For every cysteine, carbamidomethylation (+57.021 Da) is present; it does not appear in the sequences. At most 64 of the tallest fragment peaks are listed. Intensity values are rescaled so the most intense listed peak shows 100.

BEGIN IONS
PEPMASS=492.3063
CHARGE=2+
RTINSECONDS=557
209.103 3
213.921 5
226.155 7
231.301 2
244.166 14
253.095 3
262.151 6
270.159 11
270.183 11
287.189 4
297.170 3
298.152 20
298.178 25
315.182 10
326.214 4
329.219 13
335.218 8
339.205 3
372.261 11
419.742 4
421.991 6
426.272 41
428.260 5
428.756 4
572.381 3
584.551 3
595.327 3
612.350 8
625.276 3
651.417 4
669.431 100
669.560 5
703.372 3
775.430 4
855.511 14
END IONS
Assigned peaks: {"y2 +PK": 244.17, "y3 +K": 372.26, "y4 +K(+72.02)": 572.38, "y5 +P": 669.43, "y5^2+": 335.22, "y6 +W": 855.51, "y6^2+": 428.26, "b2 +KW": 315.18, "b4 +PK(+72.02)": 612.35, "y2-H2O": 226.16, "y6-NH3^2+": 419.74, "b2-H2O": 297.17, "b2-NH3": 298.15, "b4-NH3": 595.33, "a2": 287.19, "internal-PK(+72.02)-CO": 270.18, "internal-PK(+72.02)": 298.18, "internal-K(+72.02)K": 329.22, "internal-PK(+72.02)K": 426.27}
Best hit: KWPK(+72.02)KPK
Posterior probability: 90%
PTMs: lactylation on K4; Chemical formula: C48H78N12O10; Mass error: +1.7 ppm; Intensity explained: 81%; Cleavages seen: 5 of 6; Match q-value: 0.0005

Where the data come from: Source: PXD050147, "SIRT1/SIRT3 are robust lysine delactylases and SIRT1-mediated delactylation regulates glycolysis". The analysed material came from Homo sapiens. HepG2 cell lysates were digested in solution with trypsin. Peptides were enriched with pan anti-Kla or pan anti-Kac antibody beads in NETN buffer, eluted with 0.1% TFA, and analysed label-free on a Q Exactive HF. Sample conditions: strain: HepG2; material: cells; health: hepatoblastoma; genotype: wild type; extract: lysine lactylation peptide enrichment (pan anti-Kla). Proteins were digested with trypsin. Setup: Q Exactive HF, HCD.